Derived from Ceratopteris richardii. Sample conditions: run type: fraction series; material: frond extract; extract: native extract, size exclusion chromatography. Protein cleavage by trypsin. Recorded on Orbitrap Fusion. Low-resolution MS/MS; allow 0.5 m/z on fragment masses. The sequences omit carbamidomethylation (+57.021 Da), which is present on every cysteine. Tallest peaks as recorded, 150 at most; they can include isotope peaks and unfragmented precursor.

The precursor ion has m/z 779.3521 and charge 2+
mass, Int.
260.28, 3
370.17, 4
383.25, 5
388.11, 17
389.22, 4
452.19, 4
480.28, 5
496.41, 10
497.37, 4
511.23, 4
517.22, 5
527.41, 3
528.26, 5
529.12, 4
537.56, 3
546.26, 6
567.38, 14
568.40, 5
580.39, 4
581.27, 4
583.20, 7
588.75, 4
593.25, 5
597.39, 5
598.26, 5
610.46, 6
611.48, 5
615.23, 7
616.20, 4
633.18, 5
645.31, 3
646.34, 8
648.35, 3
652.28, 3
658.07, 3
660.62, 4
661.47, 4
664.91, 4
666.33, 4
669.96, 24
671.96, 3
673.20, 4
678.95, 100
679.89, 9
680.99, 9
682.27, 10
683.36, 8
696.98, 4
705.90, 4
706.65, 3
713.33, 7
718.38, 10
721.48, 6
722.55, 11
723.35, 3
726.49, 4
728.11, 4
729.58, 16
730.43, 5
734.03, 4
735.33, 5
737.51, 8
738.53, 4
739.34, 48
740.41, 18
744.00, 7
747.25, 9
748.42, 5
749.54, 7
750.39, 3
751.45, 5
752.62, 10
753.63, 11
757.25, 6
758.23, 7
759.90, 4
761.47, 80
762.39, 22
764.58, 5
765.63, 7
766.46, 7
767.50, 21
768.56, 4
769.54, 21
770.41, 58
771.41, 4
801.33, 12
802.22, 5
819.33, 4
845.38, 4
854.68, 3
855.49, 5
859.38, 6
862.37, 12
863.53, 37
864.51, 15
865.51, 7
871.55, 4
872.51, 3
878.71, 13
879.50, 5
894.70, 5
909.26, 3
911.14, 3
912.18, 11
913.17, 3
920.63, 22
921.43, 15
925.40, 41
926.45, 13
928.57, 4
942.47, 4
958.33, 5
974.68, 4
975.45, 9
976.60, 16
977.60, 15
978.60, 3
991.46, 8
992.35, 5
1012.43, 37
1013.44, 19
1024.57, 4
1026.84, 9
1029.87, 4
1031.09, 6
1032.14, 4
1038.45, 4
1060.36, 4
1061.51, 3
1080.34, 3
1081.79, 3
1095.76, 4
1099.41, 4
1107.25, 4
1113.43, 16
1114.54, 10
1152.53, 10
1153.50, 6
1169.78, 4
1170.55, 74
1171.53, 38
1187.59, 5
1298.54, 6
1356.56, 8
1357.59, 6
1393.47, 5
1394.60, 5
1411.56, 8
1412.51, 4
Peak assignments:
b3	388.11
b3+i	389.22
y4	480.28
b5-H2O	528.26
b5	546.26
y5	567.38
y5+i	568.40
b6-H2O	615.23
b6	633.18
y12-H2O²⁺	669.96
y12²⁺	678.95
y6	682.27
y13²⁺	722.55
y7	739.34
y7+i	740.41
p-H2O²⁺	770.41
b7-H2O	801.33
b7	819.33
b8-NH3	859.38
y8	925.40
y8+i	926.45
y9	1012.43
y9+i	1013.44
b10-H2O	1060.36
y10	1113.43
y10+i	1114.54
y11-H2O	1152.53
y11	1170.55
y11+i	1171.53
b12	1298.54
y12	1356.56
y12+i	1357.59
b13-NH3	1394.60
b13	1411.56
b13+i	1412.51
Plausible peptides:
#1 NSWGTSWGDSGYIK (very high)
Monoisotopic mass: 1556.6896 Da
Cleavages seen: 12 of 13
Protein match: Uncharacterized protein (KP509_24G080600, A0A8T2RWH5)
Protein positions: 331-344
Protein's organism: Ceratopteris richardii
Precursor neutral mass: 1556.690 Da
Order not shown by the fragments: G11-Y12